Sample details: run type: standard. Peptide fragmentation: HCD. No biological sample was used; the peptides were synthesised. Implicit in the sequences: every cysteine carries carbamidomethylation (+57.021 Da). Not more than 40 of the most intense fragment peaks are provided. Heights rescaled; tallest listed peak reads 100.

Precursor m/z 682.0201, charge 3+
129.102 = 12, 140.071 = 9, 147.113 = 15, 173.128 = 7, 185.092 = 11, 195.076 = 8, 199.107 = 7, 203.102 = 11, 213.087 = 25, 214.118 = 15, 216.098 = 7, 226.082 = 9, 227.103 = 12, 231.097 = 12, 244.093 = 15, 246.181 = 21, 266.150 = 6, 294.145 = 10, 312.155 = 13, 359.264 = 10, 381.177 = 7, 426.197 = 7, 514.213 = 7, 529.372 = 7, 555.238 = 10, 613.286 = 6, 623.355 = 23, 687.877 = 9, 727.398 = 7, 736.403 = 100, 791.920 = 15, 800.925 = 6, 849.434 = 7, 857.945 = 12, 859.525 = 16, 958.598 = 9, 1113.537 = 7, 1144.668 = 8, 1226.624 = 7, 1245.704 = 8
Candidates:
1) ETVNEPETGEVSKDAVIVK - high
Modified residues: none
Chemical formula: C87H146N22O34
Precursor mass error: +0.6 ppm
Bond coverage: 12 of 18
Neutral mass: 2043.038 Da
Order taken from the database: E1-T2, T8-E10, S12-D14, A15-V16
Fragment ions: 147.113 (y1), 246.181 (y2), 359.264 (y3), 529.372 (y5), 859.525 (y8), 958.598 (y9), 1245.704 (y12), 623.355 (y12++), 687.877 (y13++), 736.403 (y14++), 800.925 (y15++), 857.945 (y16++), 231.097 (b2), 129.102 (y1-H2O), 727.398 (y14-H2O++), 791.920 (y15-H2O++), 849.434 (y16-NH3++), 213.087 (b2-H2O), 312.155 (b3-H2O), 426.197 (b4-H2O), 555.238 (b5-H2O), 203.102 (a2), 199.107 (int(EP-CO)), 214.118 (int(VN)), 216.098 (int(NE-CO)), 226.082 (int(NE-H2O)), 227.103 (int(EP)), 244.093 (int(NE)), 514.213 (int(PETGE)), 613.286 (int(PETGEV))